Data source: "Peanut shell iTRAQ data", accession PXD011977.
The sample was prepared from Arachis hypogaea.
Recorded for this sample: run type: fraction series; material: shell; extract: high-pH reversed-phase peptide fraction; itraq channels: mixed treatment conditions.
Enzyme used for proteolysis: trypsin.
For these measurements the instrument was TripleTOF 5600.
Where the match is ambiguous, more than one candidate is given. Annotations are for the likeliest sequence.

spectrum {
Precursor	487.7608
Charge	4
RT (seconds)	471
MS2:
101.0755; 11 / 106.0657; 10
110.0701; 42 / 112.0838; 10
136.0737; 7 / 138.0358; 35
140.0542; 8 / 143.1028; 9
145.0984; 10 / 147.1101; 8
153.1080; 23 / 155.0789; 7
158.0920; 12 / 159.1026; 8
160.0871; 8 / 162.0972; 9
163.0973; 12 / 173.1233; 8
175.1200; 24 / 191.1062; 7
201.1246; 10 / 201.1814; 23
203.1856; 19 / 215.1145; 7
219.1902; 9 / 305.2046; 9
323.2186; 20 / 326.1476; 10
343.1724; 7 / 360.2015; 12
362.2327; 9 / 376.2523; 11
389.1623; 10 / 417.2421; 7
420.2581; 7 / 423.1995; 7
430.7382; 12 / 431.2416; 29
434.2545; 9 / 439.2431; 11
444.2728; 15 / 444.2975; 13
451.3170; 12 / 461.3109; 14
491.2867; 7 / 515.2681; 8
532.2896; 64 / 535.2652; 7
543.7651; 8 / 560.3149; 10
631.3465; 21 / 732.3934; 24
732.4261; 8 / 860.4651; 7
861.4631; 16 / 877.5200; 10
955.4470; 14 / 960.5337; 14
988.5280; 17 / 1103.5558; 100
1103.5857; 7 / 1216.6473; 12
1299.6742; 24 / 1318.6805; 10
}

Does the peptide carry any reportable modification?
Yes, an iTRAQ 8-plex tag on the N-terminus.

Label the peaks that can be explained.
1103.5558 b7; 532.2896 y5; 431.2416 y4; 175.1200 y1; 1299.6742 b9-H2O; 732.3934 y7; 631.3465 y6; 988.5280 b6; 461.3109 b1; 960.5337 a6; 1216.6473 b8; 360.2015 y3; 430.7382 b5 2+; 158.0920 y1-NH3; 201.1246 int(TV); 543.7651 b7-NH3 2+; 860.4651 b5; 215.1145 y2-NH3; 343.1724 y3-NH3

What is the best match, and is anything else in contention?
[iTRAQ8plex]-RPMGNQDITVTAQGR
How sure: 99%

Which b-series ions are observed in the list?
b1, b5, b6, b7 and b8.

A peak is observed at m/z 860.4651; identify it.
The signal at m/z 860.4651 is annotated b5: the first 5 residues (RPMGN), charge 1+.